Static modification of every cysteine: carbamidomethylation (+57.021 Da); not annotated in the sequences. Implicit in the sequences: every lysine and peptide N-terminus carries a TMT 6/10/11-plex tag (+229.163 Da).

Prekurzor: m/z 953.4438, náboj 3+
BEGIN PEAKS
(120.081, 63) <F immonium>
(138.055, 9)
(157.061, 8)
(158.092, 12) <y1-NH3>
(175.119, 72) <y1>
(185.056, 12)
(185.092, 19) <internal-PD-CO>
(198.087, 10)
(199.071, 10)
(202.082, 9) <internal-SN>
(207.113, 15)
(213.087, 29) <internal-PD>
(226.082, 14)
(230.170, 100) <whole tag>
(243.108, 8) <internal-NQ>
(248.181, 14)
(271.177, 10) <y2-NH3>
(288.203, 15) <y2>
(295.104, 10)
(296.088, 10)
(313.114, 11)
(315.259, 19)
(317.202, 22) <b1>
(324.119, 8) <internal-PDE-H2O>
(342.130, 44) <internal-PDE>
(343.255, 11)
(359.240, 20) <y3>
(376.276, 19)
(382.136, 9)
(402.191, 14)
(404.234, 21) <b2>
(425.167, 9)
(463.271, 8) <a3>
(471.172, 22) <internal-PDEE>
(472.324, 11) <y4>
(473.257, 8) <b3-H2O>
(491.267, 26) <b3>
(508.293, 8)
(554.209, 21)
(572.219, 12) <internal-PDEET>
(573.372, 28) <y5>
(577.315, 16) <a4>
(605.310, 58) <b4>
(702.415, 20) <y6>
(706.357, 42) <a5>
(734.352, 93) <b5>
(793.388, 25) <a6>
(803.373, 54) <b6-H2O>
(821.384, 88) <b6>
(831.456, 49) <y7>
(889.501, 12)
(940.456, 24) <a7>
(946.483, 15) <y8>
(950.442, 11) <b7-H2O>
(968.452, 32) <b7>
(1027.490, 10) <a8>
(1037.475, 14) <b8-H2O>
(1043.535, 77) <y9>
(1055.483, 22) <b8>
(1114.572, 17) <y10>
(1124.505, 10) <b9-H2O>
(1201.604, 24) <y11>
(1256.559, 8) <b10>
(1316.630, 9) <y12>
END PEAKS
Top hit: SSSNESFSSNQSADSAPDEETLALR, confident, 99%
Chemical formula: C113[13C]4H185N32[15N]O50; Calculated monoisotopic mass: 2857.3053 Da; Precursor mass error: +1.5 ppm; Intensity explained: 84%; Organism: Rattus norvegicus; Residues whose order the peaks leave open: S9-N10, Q11-A13

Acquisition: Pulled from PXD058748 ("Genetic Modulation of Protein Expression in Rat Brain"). Taxon: Rattus norvegicus. Enzyme used for proteolysis: trypsin. Acquisition: HCD on Orbitrap Fusion.